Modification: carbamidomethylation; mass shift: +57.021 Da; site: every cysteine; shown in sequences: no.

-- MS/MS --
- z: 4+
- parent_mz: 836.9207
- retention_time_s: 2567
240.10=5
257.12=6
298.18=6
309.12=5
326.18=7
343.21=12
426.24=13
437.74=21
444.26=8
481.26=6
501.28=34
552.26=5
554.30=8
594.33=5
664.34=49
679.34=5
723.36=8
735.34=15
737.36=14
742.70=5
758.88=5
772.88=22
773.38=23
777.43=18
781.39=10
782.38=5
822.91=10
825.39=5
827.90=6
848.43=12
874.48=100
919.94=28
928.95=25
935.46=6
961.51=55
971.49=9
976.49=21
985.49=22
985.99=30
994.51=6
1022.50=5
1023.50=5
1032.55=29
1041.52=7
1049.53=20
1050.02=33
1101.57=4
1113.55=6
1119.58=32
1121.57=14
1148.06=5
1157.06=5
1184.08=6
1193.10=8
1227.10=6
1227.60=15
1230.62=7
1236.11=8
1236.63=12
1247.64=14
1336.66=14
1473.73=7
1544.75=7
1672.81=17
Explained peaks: y3 +PAR at 343.21 | y4 +T at 444.26 | y5 +G at 501.28 | y6 +Y at 664.34 | y7 +L at 777.43 | y8 +P at 874.48 | y8^2 at 437.74 | y9 +S at 961.51 | y9^2 at 481.26 | y10 +A at 1032.55 | y11 +S at 1119.58 | y12 +Q at 1247.64 | b6 at 735.34 | b7 +I at 848.43 | b8 +S at 935.46 | b9 +S at 1022.50 | b10 +V at 1121.57 | b12 +SQ at 1336.66 | b13 +H at 1473.73 | b13^2 at 737.36 | b14 +A at 1544.75 | b14^2 at 772.88 | b15 +Q at 1672.81 | b17^2 +PS at 928.95 | b18^2 +I at 985.49 | b19^2 +Q at 1049.53 | b20^2 +Q at 1113.55 | b20^3 at 742.70 | b21^2 +S at 1157.06 | b23^2 +AS at 1236.11 | y3-NH3 at 326.18 | y11-H2O at 1101.57 | y12-NH3 at 1230.62 | y13-H2O^2 at 679.34 | b15-H2O^2 at 827.90 | b17-H2O^2 at 919.94 | b18-H2O^2 at 976.49 | b21-H2O^2 at 1148.06 | b22-NH3^2 at 1184.08 | b23-H2O^2 at 1227.10 | b23-NH3^2 at 1227.60 | QQ internal at 257.12 | PSI internal at 298.18 | QPSI internal at 426.24 | PSIQQ internal at 554.30 | b14^2 iso1 at 773.38 | b18^2 iso1 at 985.99 | b9 iso1 at 1023.50 | b19^2 iso1 at 1050.02
Top candidate: SRTENFISSVSQHAQPSIQQSASPLYGTPAR
Posterior probability: 99%
Other candidates: none in contention
Mods: none; Formula: C143H226N44O49; Calculated monoisotopic mass: 3343.6545 Da; Explained intensity: 89%; Bonds covered: 21 of 30; Source protein: t-SNARE coiled-coil homology domain-containing protein (FUG_LOCUS251640, A0A2H3GW68); Organism: Gibberella zeae; Observed mass: 3343.654 Da; Order taken from the database: S1-F6, S11-Q12, P16-S17, P29-R31

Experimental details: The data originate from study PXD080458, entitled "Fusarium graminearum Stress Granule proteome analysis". The sample derives from Fusarium graminearum. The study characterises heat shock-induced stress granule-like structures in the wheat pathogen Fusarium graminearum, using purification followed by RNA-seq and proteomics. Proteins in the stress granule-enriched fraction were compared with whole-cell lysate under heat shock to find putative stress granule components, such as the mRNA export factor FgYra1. Conditions of this sample: extract: stress granule-enriched fraction. The protein sample was treated with trypsin for digestion. Tandem mass spectra were obtained on Q Exactive.